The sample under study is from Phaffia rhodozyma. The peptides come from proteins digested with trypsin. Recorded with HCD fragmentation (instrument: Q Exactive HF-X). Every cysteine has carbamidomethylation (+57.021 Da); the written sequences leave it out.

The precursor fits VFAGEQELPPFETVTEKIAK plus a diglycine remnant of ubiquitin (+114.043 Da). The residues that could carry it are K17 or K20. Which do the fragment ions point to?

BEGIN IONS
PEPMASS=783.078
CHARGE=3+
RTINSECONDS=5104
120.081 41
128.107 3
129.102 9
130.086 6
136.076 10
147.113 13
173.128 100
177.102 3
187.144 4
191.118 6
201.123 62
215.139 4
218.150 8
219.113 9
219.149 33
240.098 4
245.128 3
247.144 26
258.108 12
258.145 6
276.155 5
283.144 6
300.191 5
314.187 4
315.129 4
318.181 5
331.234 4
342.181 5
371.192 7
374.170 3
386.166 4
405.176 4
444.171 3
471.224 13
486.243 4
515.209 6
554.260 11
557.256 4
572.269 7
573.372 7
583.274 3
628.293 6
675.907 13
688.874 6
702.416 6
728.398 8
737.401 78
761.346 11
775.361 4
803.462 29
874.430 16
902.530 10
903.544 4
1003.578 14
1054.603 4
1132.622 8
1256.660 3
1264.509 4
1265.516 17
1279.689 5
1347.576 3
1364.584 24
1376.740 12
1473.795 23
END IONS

The answer is K17, corresponding to VFAGEQELPPFETVTEK[GG]IAK. Agreement with y1 at 147.113, y2 at 218.150 and y3 at 331.234 is found for K17 but not for K20.

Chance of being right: 99%
Peak annotations: imm. F = 120.081, y1-H2O = 129.102, y1-NH3 = 130.086, y1 = 147.113, internal FA-CO = 191.118, y2-NH3 = 201.123, y2 = 218.150, internal FA = 219.113, a2 = 219.149, internal EQ-H2O = 240.098, internal PF = 245.128, b2 = 247.144, internal EQ = 258.108, internal GEQ = 315.129, b3 = 318.181, y3 = 331.234, internal PPF = 342.181, internal QEL = 371.192, internal PFE = 374.170, internal AGEQ = 386.166, internal FAGE = 405.176, internal GEQE = 444.171, internal PPFE = 471.224, internal PPFET = 572.269, y4 = 573.372, y11++ = 688.874, y5 = 702.416, y12-H2O++ = 728.398, y12++ = 737.401, b7 = 761.346, y6 = 803.462, b8 = 874.430, y7 = 902.530, y8 = 1003.578, y9 = 1132.622, y10 = 1279.689, y11 = 1376.740, y12 = 1473.795